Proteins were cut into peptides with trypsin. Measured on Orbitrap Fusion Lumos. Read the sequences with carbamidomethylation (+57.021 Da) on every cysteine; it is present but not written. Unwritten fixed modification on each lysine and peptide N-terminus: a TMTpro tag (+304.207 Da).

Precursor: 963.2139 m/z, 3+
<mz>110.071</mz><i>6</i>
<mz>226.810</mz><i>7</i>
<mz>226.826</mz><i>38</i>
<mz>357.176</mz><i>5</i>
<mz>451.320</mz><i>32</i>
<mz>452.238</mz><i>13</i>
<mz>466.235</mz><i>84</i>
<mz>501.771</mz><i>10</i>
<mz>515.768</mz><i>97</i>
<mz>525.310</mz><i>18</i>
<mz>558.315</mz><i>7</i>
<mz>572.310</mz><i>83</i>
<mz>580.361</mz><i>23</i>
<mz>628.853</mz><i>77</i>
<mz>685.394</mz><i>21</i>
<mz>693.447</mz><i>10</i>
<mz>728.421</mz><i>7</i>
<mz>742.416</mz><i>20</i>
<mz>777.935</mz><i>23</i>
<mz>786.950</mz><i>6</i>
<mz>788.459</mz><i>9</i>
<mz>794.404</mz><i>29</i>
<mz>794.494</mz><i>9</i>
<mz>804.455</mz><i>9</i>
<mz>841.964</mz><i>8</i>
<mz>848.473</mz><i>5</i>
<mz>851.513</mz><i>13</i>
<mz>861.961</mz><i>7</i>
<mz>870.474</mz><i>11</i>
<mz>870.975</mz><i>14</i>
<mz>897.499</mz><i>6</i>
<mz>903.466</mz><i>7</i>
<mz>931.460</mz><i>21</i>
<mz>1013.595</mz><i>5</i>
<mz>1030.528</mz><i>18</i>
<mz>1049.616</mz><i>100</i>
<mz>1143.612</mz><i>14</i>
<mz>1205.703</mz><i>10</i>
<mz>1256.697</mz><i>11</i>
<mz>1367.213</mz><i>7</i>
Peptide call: MQTEHVILLNAQGVPTGTLEK (prob. 99%)
Molecular formula: C115[13C]14H217N29[15N]4O38S
Calculated monoisotopic mass: 2886.6134 Da
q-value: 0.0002
Residues the ladder does not order: M1-E4, P15-T16
Peak annotations: y1 (451.32); y2 (580.36); y3 (693.45); y4 (794.49); y5 (851.51); y7 (1049.62); y7++ (525.31); y9 (1205.70); b4 (794.40); b5 (931.46); b5++ (466.24); b6 (1030.53); b6++ (515.77); b7 (1143.61); b7++ (572.31); b8 (1256.70); b8++ (628.85); b9++ (685.39); b10++ (742.42); b11++ (777.94); b12++ (841.96); b13++ (870.47); b13-NH3++ (861.96); a5 (903.47); internal-PTGT (357.18); imm H (110.07); b13++ isotope (870.98)